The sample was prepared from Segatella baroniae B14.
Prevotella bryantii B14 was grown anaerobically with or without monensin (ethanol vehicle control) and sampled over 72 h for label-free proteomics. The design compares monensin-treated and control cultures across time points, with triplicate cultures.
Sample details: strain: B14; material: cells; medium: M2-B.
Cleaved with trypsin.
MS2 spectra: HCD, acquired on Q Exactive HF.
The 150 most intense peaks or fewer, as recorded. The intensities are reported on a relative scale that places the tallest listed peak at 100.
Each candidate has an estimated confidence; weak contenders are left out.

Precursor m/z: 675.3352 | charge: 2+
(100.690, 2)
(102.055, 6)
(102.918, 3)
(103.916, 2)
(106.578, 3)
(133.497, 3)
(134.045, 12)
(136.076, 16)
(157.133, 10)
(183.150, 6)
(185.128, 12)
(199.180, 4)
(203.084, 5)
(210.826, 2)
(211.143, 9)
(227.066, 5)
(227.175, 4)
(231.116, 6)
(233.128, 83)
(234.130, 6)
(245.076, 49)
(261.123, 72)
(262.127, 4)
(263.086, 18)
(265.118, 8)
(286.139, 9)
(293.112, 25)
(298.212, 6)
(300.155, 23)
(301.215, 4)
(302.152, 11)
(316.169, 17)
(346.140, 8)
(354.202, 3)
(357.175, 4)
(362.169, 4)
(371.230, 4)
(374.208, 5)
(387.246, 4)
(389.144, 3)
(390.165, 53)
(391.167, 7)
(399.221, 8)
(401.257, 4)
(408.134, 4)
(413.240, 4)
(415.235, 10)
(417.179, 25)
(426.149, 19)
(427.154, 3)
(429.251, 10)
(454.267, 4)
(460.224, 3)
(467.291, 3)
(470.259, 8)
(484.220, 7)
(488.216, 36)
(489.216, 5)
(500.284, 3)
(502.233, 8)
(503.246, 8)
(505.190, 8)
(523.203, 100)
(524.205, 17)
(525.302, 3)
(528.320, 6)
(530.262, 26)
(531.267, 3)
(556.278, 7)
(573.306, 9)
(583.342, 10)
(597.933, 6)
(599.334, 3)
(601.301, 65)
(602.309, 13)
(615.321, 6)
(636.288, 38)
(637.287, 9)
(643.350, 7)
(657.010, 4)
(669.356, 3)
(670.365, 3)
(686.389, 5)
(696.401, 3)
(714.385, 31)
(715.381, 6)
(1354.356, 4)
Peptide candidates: {"IADVMAIIPYED": "99%"}
Modified residues: none | Formula: C61H96N12O20S | Theoretical neutral mass: 1348.6585 Da | Precursor mass error: -1.9 ppm | Explained intensity: 82% | Precursor neutral mass: 1348.656 Da
Fragment assignments: 523.203: y4, 233.128: internal PY-28, 261.123: internal PY, 601.301: b6, 390.165: internal PYE, 245.076: y2-18, 636.288: y5, 714.385: b7, 530.262: b5, 417.179: internal ADVM, 293.112: internal YE, 300.155: b3, 426.149: y3, 263.086: y2, 316.169: internal MAI, 524.205: y4 M+1, 136.076: Y immonium, 602.309: b6 M+1, 185.128: b2, 134.045: y1, 302.152: internal VMA, 415.235: internal VMAI, 429.251: internal MAII, 157.133: a2, 637.287: y5 M+1, 286.139: internal ADV, 573.306: a6, 211.143: internal IP, 399.221: b4, 503.246: internal IPYE, 346.140: internal DVM, 265.118: internal YE-28, 505.190: y4-18, 391.167: internal PYE M+1, 231.116: internal VM, 298.212: internal AII, 183.150: internal IP-28, 102.055: E immonium, 234.130: internal PY-28 M+1, 374.208: internal IPY, 203.084: internal MA, 686.389: a7, 227.175: internal II, 371.230: a4, 262.127: internal PY M+1, 408.134: y3-18, 199.180: internal II-28, 427.154: y3 M+1, 531.267: b5 M+1